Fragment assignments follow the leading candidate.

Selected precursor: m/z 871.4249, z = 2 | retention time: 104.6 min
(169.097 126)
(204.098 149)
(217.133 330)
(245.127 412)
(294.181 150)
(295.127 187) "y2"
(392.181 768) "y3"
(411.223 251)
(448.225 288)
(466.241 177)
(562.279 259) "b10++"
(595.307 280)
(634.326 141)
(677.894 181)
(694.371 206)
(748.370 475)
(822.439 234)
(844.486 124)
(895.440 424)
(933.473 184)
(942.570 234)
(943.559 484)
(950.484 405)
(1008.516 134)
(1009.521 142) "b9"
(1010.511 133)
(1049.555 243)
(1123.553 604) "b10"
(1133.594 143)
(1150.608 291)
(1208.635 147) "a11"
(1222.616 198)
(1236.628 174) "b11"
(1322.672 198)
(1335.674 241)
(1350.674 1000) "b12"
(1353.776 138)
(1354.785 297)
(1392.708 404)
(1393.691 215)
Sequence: LTRPGSSYFNLNPFE
P(correct): 85%
Other possibilities: none of these [15%]
Mods: none
Chemical formula: C80H116N20O24
Source protein: DnaJ homolog subfamily C member 8 (Dnajc8, A0A9J7JFJ1)
Protein positions: 46-60
Cleavage: one end was not made by the enzyme
Order not fixed by the main ion series: L1-F9, F14-E15

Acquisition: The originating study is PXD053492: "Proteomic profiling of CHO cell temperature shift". The sample was obtained from Cricetulus griseus. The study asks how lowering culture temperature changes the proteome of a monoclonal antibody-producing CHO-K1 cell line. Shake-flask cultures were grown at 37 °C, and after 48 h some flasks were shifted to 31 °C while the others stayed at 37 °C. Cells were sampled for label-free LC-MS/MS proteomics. The peptides result from digestion with trypsin. The peptide ions were fragmented by HCD; the mass spectrometer was Orbitrap Eclipse.